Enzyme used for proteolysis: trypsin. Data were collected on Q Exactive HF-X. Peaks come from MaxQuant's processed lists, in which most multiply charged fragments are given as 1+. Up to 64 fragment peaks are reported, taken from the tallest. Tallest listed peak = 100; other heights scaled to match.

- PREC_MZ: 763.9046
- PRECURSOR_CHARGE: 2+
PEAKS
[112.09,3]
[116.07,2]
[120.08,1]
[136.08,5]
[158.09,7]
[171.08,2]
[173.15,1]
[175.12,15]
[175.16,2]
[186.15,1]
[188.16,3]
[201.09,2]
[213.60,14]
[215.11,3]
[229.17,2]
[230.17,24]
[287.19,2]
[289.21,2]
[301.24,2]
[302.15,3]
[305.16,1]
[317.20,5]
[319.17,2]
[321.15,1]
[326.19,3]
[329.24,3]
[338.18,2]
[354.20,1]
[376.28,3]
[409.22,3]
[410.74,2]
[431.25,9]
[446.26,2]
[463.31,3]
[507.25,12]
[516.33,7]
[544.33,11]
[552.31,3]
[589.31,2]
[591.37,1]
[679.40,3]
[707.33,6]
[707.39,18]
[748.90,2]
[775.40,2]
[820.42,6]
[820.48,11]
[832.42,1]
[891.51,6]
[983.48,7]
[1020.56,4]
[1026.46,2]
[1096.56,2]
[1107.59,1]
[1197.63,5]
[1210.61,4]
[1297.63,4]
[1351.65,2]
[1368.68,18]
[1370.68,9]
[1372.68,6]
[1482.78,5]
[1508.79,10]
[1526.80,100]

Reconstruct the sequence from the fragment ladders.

Precursor at m/z 763.9046 and 2+, hence neutral mass 1525.795 Da.

y ions: C-terminus first, starting mass water plus a proton (19.018):
y1 175.12: +156.10 = R
y3 319.17: +144.05 = perhaps G + S (order unknown)
y5 507.25: +188.08 = perhaps G + M, or S + T (order unknown)
y7 707.33: +200.08 = perhaps A + E (order unknown)
y8 820.42: +113.09 = L/I
y9 983.48: +163.06 = Y
y10 1096.56: +113.08 = L/I
y11 1210.61: +114.05 = N
What is left from the last y ion to MH+: 316.19 = S with the terminal +229.16

Starting from a proton (1.007), the b series reads from the N-terminus:
b1 317.20: +316.19 = S with the terminal +229.16
b2 431.25: +114.05 = N
b3 544.33: +113.08 = L/I
b4 707.39: +163.06 = Y
b5 820.48: +113.09 = L/I
b6 891.51: +71.03 = A
b7 1020.56: +129.05 = E
b8 1107.59: +87.03 = S

The complement of y 319.17 lies 101.05 from b 1107.59: T

These singly charged ions give only part of the sequence: [TMT6plex]-SNLYLAEST(144.05 Da)R. L stands for leucine or isoleucine, which have the same mass.

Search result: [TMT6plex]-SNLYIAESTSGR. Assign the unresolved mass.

144.05: SG, 144.053 by calculation
Total: 1525.794 Da calculated, 1525.795 Da from the precursor.

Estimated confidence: 0.99
Ion assignments:
175.12	y1
319.17	y3
507.25	y5
707.33	y7
820.42	y8
983.48	y9
1096.56	y10
1210.61	y11
317.20	b1
431.25	b2
544.33	b3
707.39	b4
820.48	b5
891.51	b6
1020.56	b7
1107.59	b8
158.09	y1-NH3
215.11	y2-NH3
302.15	y3-NH3
289.21	a1
516.33	a3
679.40	a4
1526.80	parent
112.09	imm. R-NH3
136.08	imm. Y
230.17	intact tag